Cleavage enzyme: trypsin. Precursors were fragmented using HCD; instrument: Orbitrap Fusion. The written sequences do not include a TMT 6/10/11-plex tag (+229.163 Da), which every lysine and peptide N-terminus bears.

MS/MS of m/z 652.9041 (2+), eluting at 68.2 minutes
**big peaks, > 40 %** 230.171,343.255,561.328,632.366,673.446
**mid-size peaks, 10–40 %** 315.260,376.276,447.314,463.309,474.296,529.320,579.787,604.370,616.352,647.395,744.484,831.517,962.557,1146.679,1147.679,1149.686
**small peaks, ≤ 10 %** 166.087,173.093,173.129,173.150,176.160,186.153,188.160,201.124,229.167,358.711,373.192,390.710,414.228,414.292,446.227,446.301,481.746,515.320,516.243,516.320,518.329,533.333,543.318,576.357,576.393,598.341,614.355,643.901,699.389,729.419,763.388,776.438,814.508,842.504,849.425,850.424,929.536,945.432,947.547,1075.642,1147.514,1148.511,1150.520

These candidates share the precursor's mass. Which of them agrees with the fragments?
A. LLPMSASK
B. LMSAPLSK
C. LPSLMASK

Final answer: B, LMSAPLSK. Series b and y, matched ions: 6 for A, 14 for B and 6 for C.

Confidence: almost certain
Peak annotations: [(173.129, "int LS-CO"), (201.124, "int LS"), (230.171, "intact tag"), (315.260, "a1"), (343.255, "b1"), (376.276, "y1"), (446.301, "a2"), (463.309, "y2"), (474.296, "b2"), (533.333, "a3"), (543.318, "b3-H2O"), (561.328, "b3"), (576.393, "y3"), (604.370, "a4"), (614.355, "b4-H2O"), (632.366, "b4"), (643.901, "parent-H2O++"), (673.446, "y4"), (729.419, "b5"), (744.484, "y5"), (814.508, "a6"), (831.517, "y6"), (842.504, "b6"), (929.536, "b7"), (962.557, "y7")]